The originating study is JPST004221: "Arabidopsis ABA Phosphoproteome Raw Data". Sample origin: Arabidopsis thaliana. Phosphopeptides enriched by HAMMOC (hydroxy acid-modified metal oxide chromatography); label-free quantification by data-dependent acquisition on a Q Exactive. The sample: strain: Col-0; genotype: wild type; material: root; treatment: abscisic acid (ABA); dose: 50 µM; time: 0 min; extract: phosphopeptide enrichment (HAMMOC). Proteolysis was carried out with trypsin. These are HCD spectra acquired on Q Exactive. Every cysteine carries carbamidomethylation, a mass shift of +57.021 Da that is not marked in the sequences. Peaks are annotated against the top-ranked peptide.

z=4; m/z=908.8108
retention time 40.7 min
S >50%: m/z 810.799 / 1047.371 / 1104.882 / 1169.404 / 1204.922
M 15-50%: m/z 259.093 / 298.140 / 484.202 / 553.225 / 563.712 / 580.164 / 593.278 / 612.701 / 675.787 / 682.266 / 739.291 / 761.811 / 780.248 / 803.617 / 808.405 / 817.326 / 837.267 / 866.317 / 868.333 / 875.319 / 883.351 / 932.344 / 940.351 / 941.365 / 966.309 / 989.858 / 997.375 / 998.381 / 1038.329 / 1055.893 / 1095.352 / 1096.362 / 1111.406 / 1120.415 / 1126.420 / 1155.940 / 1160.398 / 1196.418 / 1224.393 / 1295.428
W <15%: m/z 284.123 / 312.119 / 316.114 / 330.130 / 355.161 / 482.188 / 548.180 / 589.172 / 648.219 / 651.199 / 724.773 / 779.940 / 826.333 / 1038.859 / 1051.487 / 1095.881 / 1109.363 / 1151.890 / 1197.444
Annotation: y(5) (593.278) | y(7) (808.405) | y(9) (1051.487) | y(12)++ (724.773) | y(14)++ (810.799) | y(15)++ (875.319) | y(16)++ (932.344) | y(17)++ (989.858) | y(18)++ (1047.371) | y(19)++ (1104.882) | y(20)++ (1169.404) | y(20)+++ (779.940) | y(21)++ (1204.922) | y(21)+++ (803.617) | b(3) (284.123) | b(4) (355.161) | b(5) (484.202) | b(6) (651.199) | b(8) (837.267) | b(9) (966.309) | b(10) (1095.352) | b(11) (1224.393) | b(12) (1295.428) | y(12)-H3PO4++ (675.787) | y(14)-H3PO4++ (761.811) | y(15)-H3PO4++ (826.333) | y(15)-H2O++ (866.317) | y(16)-H3PO4++ (883.351) | y(18)-H3PO4++ (998.381) | y(18)-NH3++ (1038.859) | y(19)-H3PO4++ (1055.893) | y(19)-H2O++ (1095.881) | y(19)-NH3++ (1096.362) | y(20)-H3PO4++ (1120.415) | y(20)-H2O++ (1160.398) | y(21)-H3PO4++ (1155.940) | y(21)-NH3++ (1196.418) | b(6)-H3PO4 (553.225) | b(8)-H3PO4 (739.291) | b(9)-H3PO4 (868.333) | b(10)-H3PO4 (997.375) | b(11)-H3PO4 (1126.420) | b(12)-H3PO4 (1197.444) | internal EE (259.093) | internal PAE (298.140) | internal AEE-H2O (312.119) | internal DAE (316.114) | internal AEE (330.130) | internal PAES[Phospho]D (580.164)
Rank 1: DAPAES[Phospho]DAEEEAEDDDNEGDDS[Phospho]DNESKSEETK
Estimated confidence: very high, 98%
Mods: phosphorylation on S6 and phosphorylation on S22; Calculated monoisotopic mass: 3631.2164 Da; Precursor mass error: -0.6 ppm; Share of listed intensity explained: 84%; Cleavages seen: 19 of 31; Neutral mass: 3631.214 Da